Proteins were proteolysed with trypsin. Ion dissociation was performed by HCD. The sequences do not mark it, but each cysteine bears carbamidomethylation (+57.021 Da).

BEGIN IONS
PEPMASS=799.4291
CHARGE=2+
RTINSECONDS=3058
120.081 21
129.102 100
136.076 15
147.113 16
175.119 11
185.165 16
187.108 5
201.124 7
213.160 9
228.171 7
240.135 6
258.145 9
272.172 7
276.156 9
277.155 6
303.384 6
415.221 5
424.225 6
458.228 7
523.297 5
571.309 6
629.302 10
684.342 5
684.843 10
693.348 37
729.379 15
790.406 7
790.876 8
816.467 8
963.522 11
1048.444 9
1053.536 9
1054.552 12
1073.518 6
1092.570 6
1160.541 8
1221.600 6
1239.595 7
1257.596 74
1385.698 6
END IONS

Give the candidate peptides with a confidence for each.
IVKPSGTGEPNELEK (near certain, 99%)

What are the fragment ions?
m/z 129.102: y(1)-H2O
m/z 1257.596: y(12)
m/z 693.348: y(13) 2+
m/z 185.165: a(2)
m/z 147.113: y(1)
m/z 729.379: y(6)
m/z 629.302: y(12) 2+
m/z 684.843: y(13)-NH3 2+
m/z 258.145: y(2)-H2O
m/z 213.160: b(2)
m/z 276.156: y(2)
m/z 1160.541: y(11)
m/z 1239.595: y(12)-H2O
m/z 458.228: y(8) 2+
m/z 228.171: int VK
m/z 1073.518: y(10)
m/z 1385.698: y(13)
m/z 684.342: y(13)-H2O 2+

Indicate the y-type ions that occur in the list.
y1, y2, y6, y8, y10, y11, y12 and y13.

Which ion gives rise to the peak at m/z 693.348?
m/z: 693.348 | Ion: y(13) 2+ | Description: the last 13 residues (KPSGTGEPNELEK), charge 2+

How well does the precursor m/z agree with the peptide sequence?
We calculate m/z 799.4252, so the error is +4.8 ppm.

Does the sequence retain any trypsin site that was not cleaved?
No missed cleavages.